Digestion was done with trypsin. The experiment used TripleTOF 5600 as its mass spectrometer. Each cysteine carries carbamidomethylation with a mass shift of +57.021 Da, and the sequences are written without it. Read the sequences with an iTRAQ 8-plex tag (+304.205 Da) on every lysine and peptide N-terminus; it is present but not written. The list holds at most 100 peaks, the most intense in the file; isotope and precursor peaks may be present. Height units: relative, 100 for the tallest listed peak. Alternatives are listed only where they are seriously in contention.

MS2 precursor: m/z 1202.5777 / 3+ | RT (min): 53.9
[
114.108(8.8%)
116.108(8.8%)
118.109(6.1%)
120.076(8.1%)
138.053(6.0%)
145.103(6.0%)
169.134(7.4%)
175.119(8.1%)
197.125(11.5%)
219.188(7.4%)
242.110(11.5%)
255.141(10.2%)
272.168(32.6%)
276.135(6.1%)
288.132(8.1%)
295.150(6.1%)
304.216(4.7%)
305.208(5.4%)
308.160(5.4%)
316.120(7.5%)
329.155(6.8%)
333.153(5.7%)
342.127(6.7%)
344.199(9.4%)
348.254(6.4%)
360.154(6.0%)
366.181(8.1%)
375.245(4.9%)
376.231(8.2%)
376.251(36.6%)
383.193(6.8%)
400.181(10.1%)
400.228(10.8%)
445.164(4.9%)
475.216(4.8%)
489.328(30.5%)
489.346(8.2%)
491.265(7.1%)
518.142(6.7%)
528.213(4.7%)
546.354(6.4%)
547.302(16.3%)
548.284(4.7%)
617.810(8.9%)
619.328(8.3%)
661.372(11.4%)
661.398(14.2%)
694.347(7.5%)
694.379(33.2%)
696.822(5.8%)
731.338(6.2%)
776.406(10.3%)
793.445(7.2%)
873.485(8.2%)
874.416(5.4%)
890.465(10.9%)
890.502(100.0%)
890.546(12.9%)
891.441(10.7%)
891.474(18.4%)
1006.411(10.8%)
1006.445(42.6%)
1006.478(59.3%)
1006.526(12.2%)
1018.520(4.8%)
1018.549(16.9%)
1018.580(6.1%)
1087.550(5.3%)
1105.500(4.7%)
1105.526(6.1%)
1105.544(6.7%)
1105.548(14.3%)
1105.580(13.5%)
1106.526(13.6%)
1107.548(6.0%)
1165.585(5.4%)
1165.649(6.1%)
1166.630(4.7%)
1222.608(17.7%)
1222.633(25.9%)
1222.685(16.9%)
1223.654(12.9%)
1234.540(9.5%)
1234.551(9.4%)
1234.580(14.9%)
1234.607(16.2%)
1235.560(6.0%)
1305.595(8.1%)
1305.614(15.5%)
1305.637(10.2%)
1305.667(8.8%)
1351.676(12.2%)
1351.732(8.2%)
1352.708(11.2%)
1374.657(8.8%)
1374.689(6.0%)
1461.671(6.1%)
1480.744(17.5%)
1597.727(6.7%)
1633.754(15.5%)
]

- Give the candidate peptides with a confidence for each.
  AIGDDDDVEASSATLMETEEGFQPVFFQPR
P(correct): 99%

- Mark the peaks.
  114.108: reporter ion
116.108: reporter ion
118.109: reporter ion
175.119: y1
255.141: y2-NH3
272.168: y2
276.135: int. FQ
344.199: int. PVF
348.254: a1
376.251: b1
400.228: y3
489.328: b2
491.265: int. PVFF
546.354: b3
547.302: y4
619.328: int. PVFFQ
661.372: b4
694.379: y5
776.406: b5
793.445: y6
890.502: y7
891.441: b6
1006.478: b7
1018.549: y8
1105.526: b8
1107.548: y19++
1222.633: y10
1234.580: b9
1305.614: b10
1351.676: y11
1374.657: b11-H2O
1461.671: b12-H2O
1480.744: y12
1633.754: b14-H2O

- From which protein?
  Splicing factor 3B subunit (Ahy_A09g041801, A0A445BDU9), residues 359 to 388.